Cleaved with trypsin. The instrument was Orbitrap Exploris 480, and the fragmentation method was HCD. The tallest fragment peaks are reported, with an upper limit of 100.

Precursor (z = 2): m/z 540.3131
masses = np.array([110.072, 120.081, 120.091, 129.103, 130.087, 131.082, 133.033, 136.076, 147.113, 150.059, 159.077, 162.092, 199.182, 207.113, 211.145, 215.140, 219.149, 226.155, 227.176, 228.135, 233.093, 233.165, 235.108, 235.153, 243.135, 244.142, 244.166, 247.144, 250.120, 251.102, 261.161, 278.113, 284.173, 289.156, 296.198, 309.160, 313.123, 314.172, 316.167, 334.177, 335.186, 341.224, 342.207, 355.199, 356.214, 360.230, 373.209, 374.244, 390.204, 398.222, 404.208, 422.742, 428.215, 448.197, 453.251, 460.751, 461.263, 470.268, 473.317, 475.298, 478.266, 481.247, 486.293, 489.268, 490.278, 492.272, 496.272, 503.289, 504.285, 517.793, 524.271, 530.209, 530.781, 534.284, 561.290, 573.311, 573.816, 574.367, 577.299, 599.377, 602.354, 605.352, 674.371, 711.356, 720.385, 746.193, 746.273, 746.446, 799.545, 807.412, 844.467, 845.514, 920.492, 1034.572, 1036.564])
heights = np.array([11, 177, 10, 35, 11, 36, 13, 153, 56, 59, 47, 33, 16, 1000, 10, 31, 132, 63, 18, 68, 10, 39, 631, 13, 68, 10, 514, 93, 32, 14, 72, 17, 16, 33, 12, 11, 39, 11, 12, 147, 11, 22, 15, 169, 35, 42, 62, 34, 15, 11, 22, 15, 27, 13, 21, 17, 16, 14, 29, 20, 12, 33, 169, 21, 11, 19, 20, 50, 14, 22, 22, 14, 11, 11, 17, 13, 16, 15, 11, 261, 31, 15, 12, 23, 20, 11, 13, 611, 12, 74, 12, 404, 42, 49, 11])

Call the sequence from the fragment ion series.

The precursor's neutral mass is 1078.612 Da, given m/z 540.3131 and charge 2+.

y-ion ladder, read starting at the C-terminus, from H2O plus a proton (19.018):
y1 147.113: +128.095 = K
y2 244.166: +97.053 = P
y3 373.209: +129.043 = E
y4 486.293: +113.084 = L/I
y5 599.377: +113.084 = L/I
y6 746.446: +147.069 = F
y7 845.514: +99.068 = V
Delta mass, final y ion to intact peptide (MH+): 234.10 = a gap (could be A + Y, or F + S, or H + P, in either order)

b-ion ladder, read starting at the N-terminus, from a single proton (1.007):
b2 235.108: +234.101 = a gap (could be A + Y, or F + S, or H + P, in either order)
b3 334.177: +99.069 = V
b4 481.247: +147.070 = F

So far the sequence reads [234.101 Da]VFLLEPK, with masses in place of the unread parts. I and L are not distinguished.

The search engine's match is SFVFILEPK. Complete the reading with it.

234.101: SF, 234.100 by calculation
The whole peptide comes to 1078.606 Da, against 1078.612 measured.

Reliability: 99%
Matched peaks: 147.113 is y1 +K; 244.166 is y2 +P; 373.209 is y3 +E; 486.293 is y4 +L; 599.377 is y5 +I; 746.446 is y6 +F; 845.514 is y7 +V; 235.108 is b2 +SF; 334.177 is b3 +V; 481.247 is b4 +F; 129.103 is y1-H2O; 130.087 is y1-NH3; 226.155 is y2-H2O; 355.199 is y3-H2O; 316.167 is b3-H2O; 207.113 is a2; 453.251 is a4; 199.182 is IL-CO internal; 215.140 is LE-CO internal; 219.149 is FV-CO internal; 227.176 is IL internal; 233.165 is FI-CO internal; 243.135 is LE internal; 247.144 is FV internal; 261.161 is FI internal; 360.230 is VFI internal; 374.244 is FIL internal; 503.289 is FILE internal; 120.081 is imm(F)